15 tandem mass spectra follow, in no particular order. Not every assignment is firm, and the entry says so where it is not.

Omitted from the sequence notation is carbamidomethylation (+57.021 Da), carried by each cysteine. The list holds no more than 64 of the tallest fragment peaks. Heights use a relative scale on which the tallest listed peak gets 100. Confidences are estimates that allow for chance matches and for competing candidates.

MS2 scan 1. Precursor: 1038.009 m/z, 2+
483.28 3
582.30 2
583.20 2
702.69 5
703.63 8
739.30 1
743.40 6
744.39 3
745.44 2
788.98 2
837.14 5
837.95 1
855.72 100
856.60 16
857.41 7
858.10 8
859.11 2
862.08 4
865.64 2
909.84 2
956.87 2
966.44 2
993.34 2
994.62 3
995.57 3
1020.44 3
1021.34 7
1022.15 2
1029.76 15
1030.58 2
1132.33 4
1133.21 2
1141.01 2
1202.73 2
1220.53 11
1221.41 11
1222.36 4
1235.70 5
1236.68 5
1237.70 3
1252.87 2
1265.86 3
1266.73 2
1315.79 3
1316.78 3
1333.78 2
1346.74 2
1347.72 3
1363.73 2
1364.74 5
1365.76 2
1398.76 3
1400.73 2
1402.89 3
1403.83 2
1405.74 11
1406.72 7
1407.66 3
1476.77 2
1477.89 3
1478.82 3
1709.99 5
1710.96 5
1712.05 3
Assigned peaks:
743.40 y(6)
1235.70 y(11)
1363.73 y(12) +Q
483.28 b(4)-17
582.30 b(5)-17
1315.79 b(12)-17
1402.89 b(13)-17
744.39 y(6) M+1
1316.78 b(12)-17 M+1
1403.83 b(13)-17 M+1
Peptide candidates:
1. QELEVIQGGQHISFTCTK, probability 0.90
Calculated mass: 2074.0153 Da
Backbone bonds with an ion: 3 of 17
Precursor neutral mass: 2074.003 Da

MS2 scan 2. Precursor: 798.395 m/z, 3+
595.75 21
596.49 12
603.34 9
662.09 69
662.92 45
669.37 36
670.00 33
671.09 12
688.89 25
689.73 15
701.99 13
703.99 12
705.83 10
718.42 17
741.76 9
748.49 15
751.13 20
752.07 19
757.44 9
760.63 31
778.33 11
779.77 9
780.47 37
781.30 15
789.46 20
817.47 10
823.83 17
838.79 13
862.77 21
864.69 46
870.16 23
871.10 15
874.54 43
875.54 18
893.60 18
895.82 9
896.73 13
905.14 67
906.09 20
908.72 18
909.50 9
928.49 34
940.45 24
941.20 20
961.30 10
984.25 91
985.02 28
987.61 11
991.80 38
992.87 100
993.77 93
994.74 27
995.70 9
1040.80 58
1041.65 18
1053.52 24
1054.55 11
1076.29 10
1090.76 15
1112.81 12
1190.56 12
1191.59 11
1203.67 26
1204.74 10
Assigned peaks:
603.34 y(5)
718.42 y(6) +D
817.47 y(7) +V
874.54 y(8) +G
987.61 y(9) +L
905.14 y(17)^2
940.45 y(18)^2 +A
984.25 y(19)^2 +S
1040.80 y(20)^2 +L
1076.29 y(21)^2 +A
596.49 b(14)^2
703.99 b(16)^2 +SQ
760.63 b(17)^2 +L
875.54 y(8) M+1
Peptide candidates:
1. GAGGALSAPMAHVASQLGVDVEAER, probability 0.90
Calculated mass: 2392.1805 Da
Backbone bonds with an ion: 11 of 24
Precursor neutral mass: 2392.163 Da

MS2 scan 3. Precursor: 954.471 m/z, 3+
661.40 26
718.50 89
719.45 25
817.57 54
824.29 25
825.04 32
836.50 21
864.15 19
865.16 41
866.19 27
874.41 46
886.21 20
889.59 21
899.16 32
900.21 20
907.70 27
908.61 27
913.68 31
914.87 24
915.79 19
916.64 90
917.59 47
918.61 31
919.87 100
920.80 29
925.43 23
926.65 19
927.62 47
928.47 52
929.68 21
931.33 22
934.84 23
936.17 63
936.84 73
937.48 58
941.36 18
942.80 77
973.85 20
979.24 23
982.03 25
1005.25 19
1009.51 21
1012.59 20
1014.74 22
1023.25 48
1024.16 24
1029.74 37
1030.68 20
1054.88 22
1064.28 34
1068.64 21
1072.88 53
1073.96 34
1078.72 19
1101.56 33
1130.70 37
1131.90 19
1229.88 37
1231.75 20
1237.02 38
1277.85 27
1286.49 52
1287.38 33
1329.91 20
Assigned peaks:
661.40 y(7)
718.50 y(8) +G
817.57 y(9) +V
916.64 y(10) +V
1029.74 y(11) +I
1130.70 y(12) +T
1231.75 y(13) +T
973.85 b(18)^2
1023.25 b(19)^2 +V
1072.88 b(20)^2 +V
1229.88 b(24)^2
1286.49 b(25)^2 +I
1329.91 b(26)^2 +S
719.45 y(8) M+1
917.59 y(10) M+1
1030.68 y(11) M+1
1131.90 y(12) M+1
Peptide candidates:
1. IDMGCHIDGFIATQATTIVVGDAAISGK, probability 0.90
Calculated mass: 2860.4099 Da
Backbone bonds with an ion: 10 of 27
Precursor neutral mass: 2860.391 Da

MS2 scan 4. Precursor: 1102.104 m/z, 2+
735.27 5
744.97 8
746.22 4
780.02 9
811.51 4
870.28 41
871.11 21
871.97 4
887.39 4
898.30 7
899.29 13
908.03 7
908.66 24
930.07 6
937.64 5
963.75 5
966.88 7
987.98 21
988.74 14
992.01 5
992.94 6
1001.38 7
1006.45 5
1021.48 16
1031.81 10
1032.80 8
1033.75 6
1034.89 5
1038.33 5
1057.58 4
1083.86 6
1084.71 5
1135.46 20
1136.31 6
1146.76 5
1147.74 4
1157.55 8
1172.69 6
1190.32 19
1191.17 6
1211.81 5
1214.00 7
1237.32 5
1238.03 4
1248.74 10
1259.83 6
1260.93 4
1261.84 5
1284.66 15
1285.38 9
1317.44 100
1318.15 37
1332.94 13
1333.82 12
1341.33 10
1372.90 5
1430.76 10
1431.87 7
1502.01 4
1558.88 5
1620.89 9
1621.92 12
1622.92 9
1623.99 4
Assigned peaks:
1031.81 y(10)
1146.76 y(11) +D
1259.83 y(12) +L
1372.90 y(13) +L
1502.01 y(14) +E
930.07 y(18)^2
987.98 y(19)^2 +D
1057.58 b(10)
1172.69 b(11) +D
908.66 b(18)^2
1032.80 y(10) M+1
1147.74 y(11) M+1
1260.93 y(12) M+1
Peptide candidates:
1. TKDTGAQELLDTLALSSAIKK, probability 0.90
Calculated mass: 2202.2107 Da
Backbone bonds with an ion: 8 of 20
Precursor neutral mass: 2202.193 Da

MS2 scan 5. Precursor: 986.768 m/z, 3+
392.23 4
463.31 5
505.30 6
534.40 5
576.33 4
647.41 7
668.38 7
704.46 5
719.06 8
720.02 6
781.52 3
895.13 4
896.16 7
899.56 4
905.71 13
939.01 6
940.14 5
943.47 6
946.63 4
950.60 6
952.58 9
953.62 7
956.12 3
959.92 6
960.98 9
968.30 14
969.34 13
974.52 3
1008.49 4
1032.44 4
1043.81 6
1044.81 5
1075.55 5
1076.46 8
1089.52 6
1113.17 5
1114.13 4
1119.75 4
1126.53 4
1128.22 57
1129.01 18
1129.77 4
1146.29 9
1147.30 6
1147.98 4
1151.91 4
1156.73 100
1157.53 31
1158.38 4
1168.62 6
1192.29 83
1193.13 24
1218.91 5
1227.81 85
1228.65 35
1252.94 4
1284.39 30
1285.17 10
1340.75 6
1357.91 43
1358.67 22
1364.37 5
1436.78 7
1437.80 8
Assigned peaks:
668.38 y(5)
781.52 y(6) +L
952.58 y(8) +GN
1168.62 y(10) +SE
1340.75 y(12) +GD
1008.49 y(17)^2
1128.22 y(20)^2 +PAA
1156.73 y(21)^2 +G
1192.29 y(22)^2 +A
1284.39 y(24)^2 +IA
1357.91 y(25)^2 +F
905.71 y(25)^3
392.23 b(3) +IMF
576.33 b(5) +IA
647.41 b(6) +A
704.46 b(7) +G
943.47 b(10) +PAA
896.16 b(17)^2
1032.44 b(20)^2 +SEG
1089.52 b(21)^2 +N
1146.29 b(22)^2 +L
1364.37 b(25)^2 +YSW
1227.81 y(23)^2 or b(23)^2
953.62 y(8) M+1
Peptide candidates:
1. IMFIAAGPAACHCFAGDSEGNLYSWGR, probability 0.99
Calculated mass: 2957.3047 Da
Backbone bonds with an ion: 13 of 26
Precursor neutral mass: 2957.282 Da

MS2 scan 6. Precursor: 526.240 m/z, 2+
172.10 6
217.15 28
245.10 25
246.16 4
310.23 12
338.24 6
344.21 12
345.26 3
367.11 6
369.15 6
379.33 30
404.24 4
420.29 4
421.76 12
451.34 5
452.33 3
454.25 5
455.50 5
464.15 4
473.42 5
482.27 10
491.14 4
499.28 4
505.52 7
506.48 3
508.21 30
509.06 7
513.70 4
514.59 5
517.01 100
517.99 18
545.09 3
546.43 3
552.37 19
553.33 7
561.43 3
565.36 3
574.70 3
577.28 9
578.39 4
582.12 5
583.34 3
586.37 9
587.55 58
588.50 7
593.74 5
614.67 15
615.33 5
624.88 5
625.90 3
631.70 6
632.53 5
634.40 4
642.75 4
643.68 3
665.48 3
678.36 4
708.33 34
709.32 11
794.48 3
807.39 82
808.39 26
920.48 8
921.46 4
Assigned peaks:
577.28 y(5)
708.33 y(6) +M
807.39 y(7) +V
404.24 y(7)^2
920.48 y(8) +L
344.21 b(3) +MLV
217.15 a(2)
245.10 b(2) or y(2)-17
517.01 prec-18^2
578.39 y(5) M+1
709.32 y(6) M+1
808.39 y(7) M+1
921.46 y(8) M+1
Peptide candidates:
1. MLVMDEADK, probability 0.45
Precursor neutral mass: 1050.465 Da

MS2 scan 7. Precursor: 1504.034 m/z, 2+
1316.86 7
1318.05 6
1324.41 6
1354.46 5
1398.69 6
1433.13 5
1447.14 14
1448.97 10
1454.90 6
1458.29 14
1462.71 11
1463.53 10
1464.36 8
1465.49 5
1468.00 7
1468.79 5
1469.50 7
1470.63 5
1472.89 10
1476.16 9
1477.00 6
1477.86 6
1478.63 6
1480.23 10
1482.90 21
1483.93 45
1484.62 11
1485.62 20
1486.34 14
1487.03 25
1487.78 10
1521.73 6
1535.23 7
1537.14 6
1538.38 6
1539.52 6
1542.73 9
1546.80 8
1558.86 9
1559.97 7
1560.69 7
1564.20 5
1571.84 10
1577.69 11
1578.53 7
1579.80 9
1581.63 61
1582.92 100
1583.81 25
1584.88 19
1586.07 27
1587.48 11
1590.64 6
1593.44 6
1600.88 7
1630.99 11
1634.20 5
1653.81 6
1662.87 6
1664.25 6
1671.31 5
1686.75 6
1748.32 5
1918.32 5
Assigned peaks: no assignments
Peptide candidates: no reliable match
Precursor neutral mass: 3006.053 Da

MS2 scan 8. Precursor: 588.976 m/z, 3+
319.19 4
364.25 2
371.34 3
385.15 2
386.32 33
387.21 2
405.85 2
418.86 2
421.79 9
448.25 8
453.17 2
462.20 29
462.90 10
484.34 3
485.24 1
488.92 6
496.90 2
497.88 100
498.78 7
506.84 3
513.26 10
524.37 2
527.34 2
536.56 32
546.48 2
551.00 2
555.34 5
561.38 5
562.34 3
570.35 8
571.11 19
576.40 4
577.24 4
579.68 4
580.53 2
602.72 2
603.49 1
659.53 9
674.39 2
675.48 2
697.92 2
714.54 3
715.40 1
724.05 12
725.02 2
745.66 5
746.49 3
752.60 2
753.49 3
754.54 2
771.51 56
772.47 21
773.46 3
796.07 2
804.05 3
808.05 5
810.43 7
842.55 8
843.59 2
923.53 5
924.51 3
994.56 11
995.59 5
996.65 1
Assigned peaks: no assignments
Peptide candidates: no peptide assigned
Precursor neutral mass: 1763.906 Da

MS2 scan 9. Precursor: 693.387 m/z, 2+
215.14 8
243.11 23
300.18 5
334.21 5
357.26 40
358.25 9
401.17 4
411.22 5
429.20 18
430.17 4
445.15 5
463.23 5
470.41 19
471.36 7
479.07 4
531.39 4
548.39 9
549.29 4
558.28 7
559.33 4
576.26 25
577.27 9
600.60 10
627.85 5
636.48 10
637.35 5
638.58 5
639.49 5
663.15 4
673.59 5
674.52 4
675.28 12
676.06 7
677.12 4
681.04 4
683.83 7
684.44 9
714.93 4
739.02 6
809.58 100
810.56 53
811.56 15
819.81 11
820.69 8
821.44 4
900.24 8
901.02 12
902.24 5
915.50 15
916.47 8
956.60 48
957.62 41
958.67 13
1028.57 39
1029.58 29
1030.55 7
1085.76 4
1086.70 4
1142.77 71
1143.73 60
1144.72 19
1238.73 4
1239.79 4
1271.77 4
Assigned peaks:
357.26 y(3) +PIK
470.41 y(4) +L
809.58 y(7) +PEL
956.60 y(8) +F
479.07 y(8)^2
1085.76 y(9) +E
1142.77 y(10) +G
1271.77 y(11) +E
636.48 y(11)^2
243.11 b(2) +IE
300.18 b(3) +G
429.20 b(4) +E
576.26 b(5) +F
915.50 b(8) +PEL
1028.57 b(9) +L
1238.73 b(11) +PI
411.22 b(4)-18
558.28 b(5)-18
215.14 a(2)
401.17 a(4)
548.39 a(5)
358.25 y(3) M+1
430.17 b(4) M+1
471.36 y(4) M+1
577.27 b(5) M+1
810.56 y(7) M+1
916.47 b(8) M+1
1029.58 b(9) M+1
1143.73 y(10) M+1
Peptide candidates:
1. IEGEFPELLPIK picked at isotope +1, probability 0.90
Calculated mass: 1383.7650 Da
Backbone bonds with an ion: 8 of 11
Precursor neutral mass: 1384.759 Da (M+1 peak)

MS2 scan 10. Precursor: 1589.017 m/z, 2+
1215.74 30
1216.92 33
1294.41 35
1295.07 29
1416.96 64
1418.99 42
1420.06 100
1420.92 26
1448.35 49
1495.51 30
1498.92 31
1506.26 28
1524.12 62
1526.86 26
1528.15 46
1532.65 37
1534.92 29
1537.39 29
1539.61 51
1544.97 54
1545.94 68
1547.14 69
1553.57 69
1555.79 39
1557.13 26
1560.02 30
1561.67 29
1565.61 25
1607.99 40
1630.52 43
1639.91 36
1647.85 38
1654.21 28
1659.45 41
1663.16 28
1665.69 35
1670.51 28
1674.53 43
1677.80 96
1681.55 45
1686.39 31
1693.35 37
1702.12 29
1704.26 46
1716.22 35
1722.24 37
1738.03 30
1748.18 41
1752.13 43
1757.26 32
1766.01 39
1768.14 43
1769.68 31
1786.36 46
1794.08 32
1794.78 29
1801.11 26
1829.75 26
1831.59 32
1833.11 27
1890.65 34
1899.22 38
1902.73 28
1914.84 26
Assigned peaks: no assignments
Peptide candidates: unassigned
Precursor neutral mass: 3176.019 Da

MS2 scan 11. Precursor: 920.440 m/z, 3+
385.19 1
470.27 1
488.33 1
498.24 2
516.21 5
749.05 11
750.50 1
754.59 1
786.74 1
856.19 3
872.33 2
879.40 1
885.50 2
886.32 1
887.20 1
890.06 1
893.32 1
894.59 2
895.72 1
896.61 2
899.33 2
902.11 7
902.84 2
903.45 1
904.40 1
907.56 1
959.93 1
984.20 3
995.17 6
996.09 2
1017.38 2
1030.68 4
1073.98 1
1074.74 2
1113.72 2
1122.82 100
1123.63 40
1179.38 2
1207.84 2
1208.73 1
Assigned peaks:
856.19 y(14)^2
995.17 y(16)^2 +YD
1030.68 y(17)^2 +A
1122.82 y(19)^2 +PS
749.05 y(19)^3
516.21 b(5)
498.24 b(5)-18
Peptide candidates:
1. EDTGLPSAYDPAIELVKELYCYGR, probability 0.90
Calculated mass: 2758.3160 Da
Backbone bonds with an ion: 4 of 23
Precursor neutral mass: 2758.298 Da

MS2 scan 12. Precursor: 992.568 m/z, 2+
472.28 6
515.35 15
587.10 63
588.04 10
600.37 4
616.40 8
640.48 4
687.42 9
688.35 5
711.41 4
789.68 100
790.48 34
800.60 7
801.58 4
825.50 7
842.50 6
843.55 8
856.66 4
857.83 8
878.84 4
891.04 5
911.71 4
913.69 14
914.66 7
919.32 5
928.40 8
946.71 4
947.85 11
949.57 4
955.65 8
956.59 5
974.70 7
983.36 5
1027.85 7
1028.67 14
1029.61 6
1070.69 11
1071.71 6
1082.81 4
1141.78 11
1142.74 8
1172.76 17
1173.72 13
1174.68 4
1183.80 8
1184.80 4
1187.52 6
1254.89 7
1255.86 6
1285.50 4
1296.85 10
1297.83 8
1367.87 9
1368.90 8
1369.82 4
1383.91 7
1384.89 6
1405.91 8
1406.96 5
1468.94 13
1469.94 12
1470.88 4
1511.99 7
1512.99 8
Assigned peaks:
515.35 y(5)
616.40 y(6) +T
687.42 y(7) +A
800.60 y(8) +L
913.69 y(9) +L
1028.67 y(10) +D
1141.78 y(11) +L
1254.89 y(12) +I
1383.91 y(13) +E
1511.99 y(14) +K
928.40 y(17)^2 +VED
472.28 b(4)
600.37 b(5) +K
842.50 b(7) +EI
955.65 b(8) +L
1070.69 b(9) +D
1183.80 b(10) +L
1296.85 b(11) +L
1367.87 b(12) +A
1468.94 b(13) +T
711.41 b(6)-18
825.50 b(7)-17
688.35 y(7) M+1
801.58 y(8) M+1
914.66 y(9) M+1
956.59 b(8) M+1
1029.61 y(10) M+1
1071.71 b(9) M+1
1142.74 y(11) M+1
1184.80 b(10) M+1
1255.86 y(12) M+1
1297.83 b(11) M+1
1368.90 b(12) M+1
1384.89 y(13) M+1
1469.94 b(13) M+1
Peptide candidates:
1. KVEDKEILDLLATPISAK picked at isotope +1, probability 0.90
Calculated mass: 1982.1300 Da
Backbone bonds with an ion: 11 of 17
Precursor neutral mass: 1983.121 Da (M+1 peak)

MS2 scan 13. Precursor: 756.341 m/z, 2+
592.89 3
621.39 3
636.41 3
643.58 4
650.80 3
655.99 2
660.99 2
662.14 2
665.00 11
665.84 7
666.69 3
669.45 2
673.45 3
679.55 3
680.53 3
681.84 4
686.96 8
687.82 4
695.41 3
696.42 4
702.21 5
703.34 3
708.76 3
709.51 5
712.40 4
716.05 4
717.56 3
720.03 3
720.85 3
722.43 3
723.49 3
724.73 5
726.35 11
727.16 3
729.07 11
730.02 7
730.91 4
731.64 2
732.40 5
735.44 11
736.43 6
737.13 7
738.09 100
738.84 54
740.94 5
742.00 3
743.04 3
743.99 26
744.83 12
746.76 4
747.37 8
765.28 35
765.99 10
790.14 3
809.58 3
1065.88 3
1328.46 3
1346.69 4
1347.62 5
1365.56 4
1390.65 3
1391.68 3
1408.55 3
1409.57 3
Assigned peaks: no assignments
Peptide candidates: unidentified
Precursor neutral mass: 1510.667 Da

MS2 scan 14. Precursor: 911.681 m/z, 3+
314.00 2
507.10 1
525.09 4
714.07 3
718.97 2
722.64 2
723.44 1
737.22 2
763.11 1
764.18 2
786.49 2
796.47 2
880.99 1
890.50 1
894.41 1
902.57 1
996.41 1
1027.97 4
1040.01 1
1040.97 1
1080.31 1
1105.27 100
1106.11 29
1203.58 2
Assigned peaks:
714.07 y(12)-18^2
Peptide candidates:
1. EKYGFAGFDVSSSEDEDEDEEEGY, probability 0.40
Precursor neutral mass: 2732.021 Da

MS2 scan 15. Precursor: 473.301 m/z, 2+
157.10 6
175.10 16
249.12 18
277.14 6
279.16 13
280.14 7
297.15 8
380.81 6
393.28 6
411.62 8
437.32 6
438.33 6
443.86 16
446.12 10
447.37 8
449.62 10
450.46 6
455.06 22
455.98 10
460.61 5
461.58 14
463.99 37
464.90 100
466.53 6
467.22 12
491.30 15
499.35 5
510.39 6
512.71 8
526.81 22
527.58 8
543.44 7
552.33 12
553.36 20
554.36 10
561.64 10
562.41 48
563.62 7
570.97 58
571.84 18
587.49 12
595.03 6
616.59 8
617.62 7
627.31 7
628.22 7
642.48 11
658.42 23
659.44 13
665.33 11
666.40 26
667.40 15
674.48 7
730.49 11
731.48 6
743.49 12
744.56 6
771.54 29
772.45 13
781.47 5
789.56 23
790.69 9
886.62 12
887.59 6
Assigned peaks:
175.10 y(1) +R
543.44 y(5)
642.48 y(6) +V
789.56 y(7) +F
587.49 b(5)
658.42 b(6) +A
771.54 b(7) +L
157.10 y(1)-18
499.35 b(4)-17
743.49 a(7)
463.99 prec-18^2
659.44 b(6) M+1
772.45 b(7) M+1
790.69 y(7) M+1
Peptide candidates:
1. RFVLAALR, probability 0.95
Calculated mass: 944.5920 Da
Backbone bonds with an ion: 6 of 7
Precursor neutral mass: 944.587 Da

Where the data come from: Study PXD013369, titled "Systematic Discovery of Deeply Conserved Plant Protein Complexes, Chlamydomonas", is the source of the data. Sample from Chlamydomonas reinhardtii. Co-fractionation mass spectrometry (CF-MS) of Chlamydomonas reinhardtii native protein extracts, used to find conserved plant protein complexes. Whole-organism extract of strain UTEX 90 was separated by size exclusion and by ion exchange chromatography. An attempted nuclear extract of the cell-wall-less strain UTEX 2337 was separated by size exclusion. Each fraction was analysed by LC-MS/MS. Sample details: run type: fraction series; strain: UTEX 2337 (cell wall-less); material: whole cells; extract: nuclear extract (CelLytic PN kit); method: size exclusion fractionation (BioSep-SEC-s4000), Orbitrap Fusion; fraction: 34. The digestion used trypsin. Fragments were measured at unit resolution, so match them within 0.5 m/z.